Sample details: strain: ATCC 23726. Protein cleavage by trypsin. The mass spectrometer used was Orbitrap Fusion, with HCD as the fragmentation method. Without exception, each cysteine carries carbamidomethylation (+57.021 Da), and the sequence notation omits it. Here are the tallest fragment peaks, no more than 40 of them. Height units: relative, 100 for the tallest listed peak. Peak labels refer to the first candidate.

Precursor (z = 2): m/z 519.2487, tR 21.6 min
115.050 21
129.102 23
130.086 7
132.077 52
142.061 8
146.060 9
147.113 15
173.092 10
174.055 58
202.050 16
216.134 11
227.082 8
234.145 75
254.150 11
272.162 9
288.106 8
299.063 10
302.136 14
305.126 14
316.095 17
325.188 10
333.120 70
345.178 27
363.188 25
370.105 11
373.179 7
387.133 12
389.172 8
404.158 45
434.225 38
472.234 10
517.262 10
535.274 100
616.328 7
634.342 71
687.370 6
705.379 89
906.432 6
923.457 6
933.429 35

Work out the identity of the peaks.
| m/z | ion |
|---|---|
| 147.113 | y(1) |
| 234.145 | y(2) |
| 363.188 | y(3) |
| 434.225 | y(4) |
| 535.274 | y(5) |
| 634.342 | y(6) |
| 705.379 | y(7) |
| 923.457 | y(8) |
| 333.120 | b(2) |
| 404.158 | b(3) |
| 129.102 | y(1)-H2O |
| 130.086 | y(1)-NH3 |
| 216.134 | y(2)-H2O |
| 345.178 | y(3)-H2O |
| 517.262 | y(5)-H2O |
| 616.328 | y(6)-H2O |
| 687.370 | y(7)-H2O |
| 316.095 | b(2)-NH3 |
| 387.133 | b(3)-NH3 |
| 305.126 | a(2) |
| 173.092 | int(TA) |
| 254.150 | int(AVT-H2O) |
| 272.162 | int(AVT) |
| 302.136 | int(TAE) |

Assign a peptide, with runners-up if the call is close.
NW[Dioxidation]AVTAESK - fairly high, 90%

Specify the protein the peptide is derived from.
Major outer membrane protein (HMPREF0397_1003, D5RCR8), residues 342 to 350.